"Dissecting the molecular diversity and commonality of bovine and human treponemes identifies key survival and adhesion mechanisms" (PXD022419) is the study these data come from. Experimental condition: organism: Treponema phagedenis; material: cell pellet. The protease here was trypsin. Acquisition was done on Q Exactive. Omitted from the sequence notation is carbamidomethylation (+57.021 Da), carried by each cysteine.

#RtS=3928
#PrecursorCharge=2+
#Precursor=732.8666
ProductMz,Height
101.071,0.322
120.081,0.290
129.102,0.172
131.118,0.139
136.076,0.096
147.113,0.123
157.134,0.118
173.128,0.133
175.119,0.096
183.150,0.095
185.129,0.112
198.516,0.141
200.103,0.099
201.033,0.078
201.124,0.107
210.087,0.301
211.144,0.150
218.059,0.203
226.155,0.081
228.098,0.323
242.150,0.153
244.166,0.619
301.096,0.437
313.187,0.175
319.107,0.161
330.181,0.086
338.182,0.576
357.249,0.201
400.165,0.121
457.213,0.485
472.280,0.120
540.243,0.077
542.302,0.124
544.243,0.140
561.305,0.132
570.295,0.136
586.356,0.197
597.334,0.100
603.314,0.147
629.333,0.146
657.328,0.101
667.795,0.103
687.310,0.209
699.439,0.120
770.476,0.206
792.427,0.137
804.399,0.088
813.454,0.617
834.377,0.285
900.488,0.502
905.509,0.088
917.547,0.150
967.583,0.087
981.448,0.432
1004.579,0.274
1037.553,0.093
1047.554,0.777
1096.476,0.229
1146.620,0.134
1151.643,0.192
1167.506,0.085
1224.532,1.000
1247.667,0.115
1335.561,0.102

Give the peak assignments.
120.081: F immonium; 129.102: y1-H2O; 147.113: y1; 218.059: b2; 226.155: y2-H2O; 244.166: y2; 301.096: b3-H2O; 319.107: b3; 357.249: y3; 400.165: b4-H2O; 457.213: int(PLMD); 472.280: y4; 570.295: int(PLMDL); 603.314: y5; 813.454: y7; 900.488: y8; 1047.554: y9; 1146.620: y10; 1247.667: y11

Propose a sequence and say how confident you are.
1. GCTVFSPLMDLPK (prob. 99%)
Looks chimeric with: IQGADFFFSDYR, charge 2, m/z 733.34; its peaks: 175.119: y1; 242.150: b2; 338.182: y2; 540.243: y4; 687.310: y5; 834.377: y6; 981.448: y7; 1096.476: y8; 1167.506: y9; 1224.532: y10